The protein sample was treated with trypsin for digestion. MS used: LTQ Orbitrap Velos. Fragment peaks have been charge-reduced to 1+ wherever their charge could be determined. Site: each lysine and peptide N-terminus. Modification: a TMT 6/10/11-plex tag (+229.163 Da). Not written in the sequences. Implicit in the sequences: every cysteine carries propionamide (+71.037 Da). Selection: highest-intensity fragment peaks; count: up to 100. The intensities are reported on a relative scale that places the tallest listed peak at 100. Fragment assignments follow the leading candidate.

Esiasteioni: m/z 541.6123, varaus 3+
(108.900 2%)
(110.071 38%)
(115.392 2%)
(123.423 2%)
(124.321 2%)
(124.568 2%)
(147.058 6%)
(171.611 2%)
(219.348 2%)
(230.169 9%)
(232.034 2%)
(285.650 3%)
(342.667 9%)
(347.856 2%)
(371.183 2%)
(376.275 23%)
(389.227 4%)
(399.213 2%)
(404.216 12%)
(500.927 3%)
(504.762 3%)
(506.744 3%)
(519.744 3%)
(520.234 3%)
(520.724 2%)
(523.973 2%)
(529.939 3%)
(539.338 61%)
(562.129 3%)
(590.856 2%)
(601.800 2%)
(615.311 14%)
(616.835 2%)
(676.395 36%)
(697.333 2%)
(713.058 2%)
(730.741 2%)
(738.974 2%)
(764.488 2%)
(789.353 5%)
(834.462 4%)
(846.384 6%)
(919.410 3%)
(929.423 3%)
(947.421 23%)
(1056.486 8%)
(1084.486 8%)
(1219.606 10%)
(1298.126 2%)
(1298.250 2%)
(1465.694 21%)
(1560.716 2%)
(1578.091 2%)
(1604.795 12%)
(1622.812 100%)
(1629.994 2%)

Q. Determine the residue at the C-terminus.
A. Lysine [K].

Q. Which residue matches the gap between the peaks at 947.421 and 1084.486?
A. Spacing 137.065 -> histidine (H), residue mass 137.059.

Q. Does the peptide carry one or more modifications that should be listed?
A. None to report.

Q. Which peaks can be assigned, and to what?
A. y1 at 376.275 | y2 at 539.338 | y3 at 676.395 | y4++ at 389.227 | y5 at 834.462 | y6++ at 504.762 | y8 at 1219.606 | b1 at 404.216 | b3 at 615.311 | b4 at 789.353 | b5 at 846.384 | b6 at 947.421 | b7 at 1084.486 | y8-NH3++ at 601.800 | b6-H2O at 929.423 | a7 at 1056.486 | parent at 1622.812 | immonium H at 110.071 | whole tag at 230.169

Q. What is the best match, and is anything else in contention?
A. CPNCGTHYK
Assignment confidence: 99%